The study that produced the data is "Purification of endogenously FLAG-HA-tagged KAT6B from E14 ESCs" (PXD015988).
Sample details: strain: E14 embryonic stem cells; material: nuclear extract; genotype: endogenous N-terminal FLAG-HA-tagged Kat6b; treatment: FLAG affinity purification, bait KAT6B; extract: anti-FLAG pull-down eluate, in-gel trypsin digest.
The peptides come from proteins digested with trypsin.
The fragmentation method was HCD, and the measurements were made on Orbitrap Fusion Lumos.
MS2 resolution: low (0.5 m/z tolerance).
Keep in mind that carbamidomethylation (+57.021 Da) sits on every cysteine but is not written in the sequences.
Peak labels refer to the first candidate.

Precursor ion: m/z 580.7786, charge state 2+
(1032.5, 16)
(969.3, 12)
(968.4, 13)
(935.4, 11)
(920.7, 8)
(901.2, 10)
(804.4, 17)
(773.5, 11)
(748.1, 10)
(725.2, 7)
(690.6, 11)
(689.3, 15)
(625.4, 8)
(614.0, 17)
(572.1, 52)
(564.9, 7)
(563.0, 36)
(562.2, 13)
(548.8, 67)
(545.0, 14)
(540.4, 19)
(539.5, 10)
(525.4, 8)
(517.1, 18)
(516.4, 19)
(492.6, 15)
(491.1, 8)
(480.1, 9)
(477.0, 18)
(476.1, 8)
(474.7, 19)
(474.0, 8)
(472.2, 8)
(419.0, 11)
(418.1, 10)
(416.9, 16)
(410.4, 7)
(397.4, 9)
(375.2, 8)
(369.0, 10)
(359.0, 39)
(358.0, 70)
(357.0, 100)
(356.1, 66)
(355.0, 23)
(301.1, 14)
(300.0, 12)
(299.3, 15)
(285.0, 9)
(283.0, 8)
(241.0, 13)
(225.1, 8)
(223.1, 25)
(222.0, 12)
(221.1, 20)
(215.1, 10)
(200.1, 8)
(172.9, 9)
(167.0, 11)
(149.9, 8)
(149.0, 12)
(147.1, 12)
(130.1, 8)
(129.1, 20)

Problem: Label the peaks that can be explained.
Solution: y1-H2O = 129.1, y1 = 147.1, b3 = 357.0, b4 = 472.2, parent-H2O++ = 572.1, y5 = 689.3, y6 = 804.4, y7 = 935.4, y8 = 1032.5

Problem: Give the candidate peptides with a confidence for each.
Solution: KPMDFFTM[Oxidation]K (confidence 0.98)

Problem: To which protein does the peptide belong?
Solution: Peregrin (Brpf1, B2RRD7), residues 670 to 678.

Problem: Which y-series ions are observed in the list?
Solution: y1, y5, y6, y7 and y8.

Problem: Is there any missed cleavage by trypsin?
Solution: None.

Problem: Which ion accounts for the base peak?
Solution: Ion: b3. m/z: 357.0. Corresponds to the first 3 residues (KPM), charge 1+.